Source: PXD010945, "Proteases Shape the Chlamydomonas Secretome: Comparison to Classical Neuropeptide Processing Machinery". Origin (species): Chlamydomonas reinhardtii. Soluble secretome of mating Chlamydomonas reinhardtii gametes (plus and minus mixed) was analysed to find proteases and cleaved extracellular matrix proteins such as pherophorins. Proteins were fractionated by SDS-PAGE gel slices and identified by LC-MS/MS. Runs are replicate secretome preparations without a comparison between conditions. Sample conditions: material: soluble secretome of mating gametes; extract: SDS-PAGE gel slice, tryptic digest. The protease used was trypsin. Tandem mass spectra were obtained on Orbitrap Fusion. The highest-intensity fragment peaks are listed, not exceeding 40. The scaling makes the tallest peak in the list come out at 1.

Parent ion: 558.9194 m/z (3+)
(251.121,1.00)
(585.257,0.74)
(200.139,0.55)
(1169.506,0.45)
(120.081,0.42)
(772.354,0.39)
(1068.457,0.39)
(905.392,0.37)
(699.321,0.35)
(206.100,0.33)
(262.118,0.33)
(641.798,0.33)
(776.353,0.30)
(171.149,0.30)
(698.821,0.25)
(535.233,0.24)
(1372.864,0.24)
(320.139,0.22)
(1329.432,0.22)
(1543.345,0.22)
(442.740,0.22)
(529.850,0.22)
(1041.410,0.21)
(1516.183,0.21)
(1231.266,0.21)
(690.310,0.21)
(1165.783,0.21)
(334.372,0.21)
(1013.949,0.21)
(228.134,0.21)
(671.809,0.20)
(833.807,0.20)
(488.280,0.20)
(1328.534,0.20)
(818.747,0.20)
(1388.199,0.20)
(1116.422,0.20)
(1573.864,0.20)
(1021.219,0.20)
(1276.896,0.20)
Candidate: MFNITYEDDDRQK 99%
Modified residues: none
Chemical formula: C71H107N19O26S
Theoretical neutral mass: 1673.7355 Da
Mass error: +0.5 ppm
Intensity explained: 53%
Bond coverage: 7 of 12
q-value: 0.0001
Organism: Chlamydomonas reinhardtii
Neutral mass: 1673.736 Da
Residues whose order the peaks leave open: D8-K13
Fragment ions:
* 120.081 = immonium F
* 200.139 = int. NI-CO
* 228.134 = int. NI
* 251.121 = a2
* 262.118 = int. FN
* 585.257 = y9++
* 641.798 = y10++
* 690.310 = y11-NH3++
* 698.821 = y11++
* 699.321 = y11++ isotope
* 772.354 = y12++
* 776.353 = y6
* 905.392 = y7
* 1068.457 = y8
* 1169.506 = y9